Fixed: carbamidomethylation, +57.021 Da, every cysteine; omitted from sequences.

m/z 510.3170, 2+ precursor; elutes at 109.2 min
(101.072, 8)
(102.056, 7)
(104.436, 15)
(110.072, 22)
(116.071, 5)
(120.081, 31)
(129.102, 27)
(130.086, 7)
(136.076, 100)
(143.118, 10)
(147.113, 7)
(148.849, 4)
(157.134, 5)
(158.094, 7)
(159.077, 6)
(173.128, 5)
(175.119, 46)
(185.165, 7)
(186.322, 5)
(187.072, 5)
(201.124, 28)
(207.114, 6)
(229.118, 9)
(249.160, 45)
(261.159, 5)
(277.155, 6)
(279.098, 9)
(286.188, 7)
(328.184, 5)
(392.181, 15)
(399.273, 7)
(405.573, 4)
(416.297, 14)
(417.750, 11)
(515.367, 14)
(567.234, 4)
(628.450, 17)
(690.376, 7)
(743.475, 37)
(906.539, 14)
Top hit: LYDLVLKR
Conf.: 99%
Mods: none | Formula: C48H82N12O12 | Monoisotopic mass: 1018.6175 Da | Intensity explained: 64% | Taxon: Bordetella bronchiseptica | Observed mass: 1018.619 Da
Ion assignments: [(136.076, "imm(Y)"), (158.094, "y1-NH3"), (175.119, "y1"), (201.124, "internal-DL-CO"), (229.118, "internal-DL"), (249.160, "a2"), (277.155, "b2"), (279.098, "internal-YD"), (286.188, "y2-NH3"), (328.184, "internal-DLV"), (392.181, "b3"), (399.273, "y3-NH3"), (416.297, "y3"), (515.367, "y4"), (628.450, "y5"), (743.475, "y6"), (906.539, "y7")]

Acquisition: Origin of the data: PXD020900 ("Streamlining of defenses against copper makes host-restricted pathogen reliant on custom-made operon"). Sample origin: Bordetella bronchiseptica. Conditions of this sample: material: cells; medium: Stainer-Scholte medium. Digested with trypsin. Instrument used: Q Exactive.